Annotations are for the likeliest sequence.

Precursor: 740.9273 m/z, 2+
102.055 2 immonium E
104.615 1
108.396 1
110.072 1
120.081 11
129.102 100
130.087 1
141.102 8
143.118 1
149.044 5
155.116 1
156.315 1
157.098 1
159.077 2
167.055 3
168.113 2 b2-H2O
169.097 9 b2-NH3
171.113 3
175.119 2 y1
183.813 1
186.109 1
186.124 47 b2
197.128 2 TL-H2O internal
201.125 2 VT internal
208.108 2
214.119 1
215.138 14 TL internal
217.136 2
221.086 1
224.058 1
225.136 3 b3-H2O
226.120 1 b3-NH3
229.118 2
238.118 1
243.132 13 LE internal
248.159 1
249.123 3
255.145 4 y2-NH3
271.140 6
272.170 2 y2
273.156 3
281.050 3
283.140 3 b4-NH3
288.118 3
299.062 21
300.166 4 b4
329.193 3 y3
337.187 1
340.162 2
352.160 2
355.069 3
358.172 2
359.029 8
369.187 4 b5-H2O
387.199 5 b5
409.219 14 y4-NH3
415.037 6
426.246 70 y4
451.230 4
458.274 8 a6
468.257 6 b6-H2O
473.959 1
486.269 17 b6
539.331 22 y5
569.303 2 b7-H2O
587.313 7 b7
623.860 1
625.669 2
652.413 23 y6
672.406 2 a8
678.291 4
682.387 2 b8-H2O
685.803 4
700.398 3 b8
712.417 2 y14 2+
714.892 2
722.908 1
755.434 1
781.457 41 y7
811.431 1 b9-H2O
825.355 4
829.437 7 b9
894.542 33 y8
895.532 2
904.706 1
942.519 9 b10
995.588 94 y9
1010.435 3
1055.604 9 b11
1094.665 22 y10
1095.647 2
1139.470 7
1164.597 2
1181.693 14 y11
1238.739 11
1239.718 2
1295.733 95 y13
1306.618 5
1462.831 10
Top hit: GKGGSVTLEIIPGPR (confident, 99%)
PTMs: none | Chemical formula: C65H113N19O20 | Monoisotopic mass: 1479.8409 Da | Precursor error: -0.6 ppm | Intensity explained: 68% | Cleavages seen: 13 of 14 | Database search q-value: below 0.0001 | Protein: Small ribosomal subunit protein uS5 (rps5p, A0A060HQ02) | Species: Nitrososphaera viennensis | Residues whose order the peaks leave open: none

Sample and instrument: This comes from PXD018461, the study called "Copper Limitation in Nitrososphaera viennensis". Biological source: Nitrososphaera viennensis EN76. Experimental condition: strain: EN76; material: cells; treatment: copper limitation (TETA chelator); time: 13 days; extract: TRIzol protein extract. The digestion used trypsin. Instrument | Q Exactive Plus. The software merged each recognised isotope cluster into one peak at charge 1.